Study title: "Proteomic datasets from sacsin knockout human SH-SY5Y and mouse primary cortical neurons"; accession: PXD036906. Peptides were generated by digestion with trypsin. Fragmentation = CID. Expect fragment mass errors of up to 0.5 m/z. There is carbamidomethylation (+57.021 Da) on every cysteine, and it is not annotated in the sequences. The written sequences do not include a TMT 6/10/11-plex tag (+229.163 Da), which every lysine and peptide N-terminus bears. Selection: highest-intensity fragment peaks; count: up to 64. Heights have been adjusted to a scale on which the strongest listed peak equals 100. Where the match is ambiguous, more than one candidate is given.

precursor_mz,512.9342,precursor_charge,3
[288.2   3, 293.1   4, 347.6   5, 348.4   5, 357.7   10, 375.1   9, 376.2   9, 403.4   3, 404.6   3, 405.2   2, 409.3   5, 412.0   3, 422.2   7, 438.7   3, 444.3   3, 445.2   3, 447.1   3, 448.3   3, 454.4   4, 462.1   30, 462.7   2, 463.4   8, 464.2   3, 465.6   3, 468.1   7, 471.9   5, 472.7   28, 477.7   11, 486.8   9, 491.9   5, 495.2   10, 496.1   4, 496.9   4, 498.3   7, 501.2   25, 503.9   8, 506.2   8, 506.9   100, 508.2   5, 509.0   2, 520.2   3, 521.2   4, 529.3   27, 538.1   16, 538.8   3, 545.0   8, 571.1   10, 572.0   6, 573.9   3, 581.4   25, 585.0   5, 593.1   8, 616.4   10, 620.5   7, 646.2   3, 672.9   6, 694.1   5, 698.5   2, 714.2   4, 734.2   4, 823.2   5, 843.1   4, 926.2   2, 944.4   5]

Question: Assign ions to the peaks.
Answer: y3 +SLR = 375.1; y4 +S = 462.1; y5 +M = 593.1; y6 +T = 694.1; y6(2+) = 347.6; y7 +E = 823.2; b4 = 714.2; b4(2+) = 357.7; b6 +ET = 944.4; b6(2+) = 472.7; b7(2+) +M = 538.1; b7-H2O(2+) = 529.3; b9-H2O(2+) = 616.4; y10-H2O(2+) or b8(2+) = 581.4; p-H2O(3+) = 506.9

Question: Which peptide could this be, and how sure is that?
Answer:
1) QNLEETMSSLR - 0.99

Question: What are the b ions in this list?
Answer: b4, b6 and b7.

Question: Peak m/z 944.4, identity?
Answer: The ion at m/z 944.4 is b6, corresponding to the first 6 residues (QNLEET), charge 1+.

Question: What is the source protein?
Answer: Neuron navigator 1 (Nav1, Q8CH77), residues 273 to 283; number of other genes with the same peptide: 2.

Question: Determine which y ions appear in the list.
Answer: y3, y4, y5, y6 and y7.